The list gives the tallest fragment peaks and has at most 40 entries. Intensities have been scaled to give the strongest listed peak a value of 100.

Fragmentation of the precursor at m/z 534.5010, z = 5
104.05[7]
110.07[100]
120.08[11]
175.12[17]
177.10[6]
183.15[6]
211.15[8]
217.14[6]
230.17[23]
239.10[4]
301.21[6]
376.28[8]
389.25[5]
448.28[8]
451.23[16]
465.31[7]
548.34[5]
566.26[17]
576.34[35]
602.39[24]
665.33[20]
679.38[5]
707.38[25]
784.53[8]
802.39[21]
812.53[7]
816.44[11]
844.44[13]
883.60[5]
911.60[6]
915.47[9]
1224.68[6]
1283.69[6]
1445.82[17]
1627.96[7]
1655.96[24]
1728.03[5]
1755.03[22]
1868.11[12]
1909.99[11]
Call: (+229.16)-AFQMHPFK(+229.16)PLVLHVDFQR
Certainty: strong, 90%
Modified residues: a TMT 6/10/11-plex tag on the N-terminus and a TMT 6/10/11-plex tag on K8 | Chemical formula: C121[13C]8H196N30[15N]2O27S | Mass error: -7.2 ppm | Share of listed intensity explained: 72% | Bond coverage: 11 of 17 | Residues the ladder does not order: F7-K8, P9-L10, H13-Q17
Fragment ions: 104.05: imm. M, 110.07: imm. H, 120.08: imm. F, 175.12: y1, 183.15: int(PL-CO), 211.15: int(PL), 230.17: whole tag, 301.21: b1, 448.28: b2, 548.34: a3, 576.34: b3, 602.39: int(PFK(+229.16)), 679.38: a4, 707.38: b4, 812.53: int(PFK(+229.16)PL), 816.44: a5, 844.44: b5, 911.60: int(PFK(+229.16)PLV), 1445.82: b8, 1627.96: a10, 1655.96: b10, 1728.03: y12, 1755.03: b11, 1868.11: b12

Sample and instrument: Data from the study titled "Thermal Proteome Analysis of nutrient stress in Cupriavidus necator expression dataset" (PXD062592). The specimen is from Cupriavidus necator H16. The study examines how Cupriavidus necator H16 responds to nitrogen limitation, which induces PHA bioplastic production. Cells were grown 48 h in minimal gluconate medium with full or limited ammonium. They were compared by expression proteomics and by TMT-labelled thermal proteome profiling of intact cells across a heat gradient. Digestion enzyme: trypsin. Recorded on Q Exactive. The peak lists were processed by MaxQuant, which moves fragments of known charge to their 1+ m/z.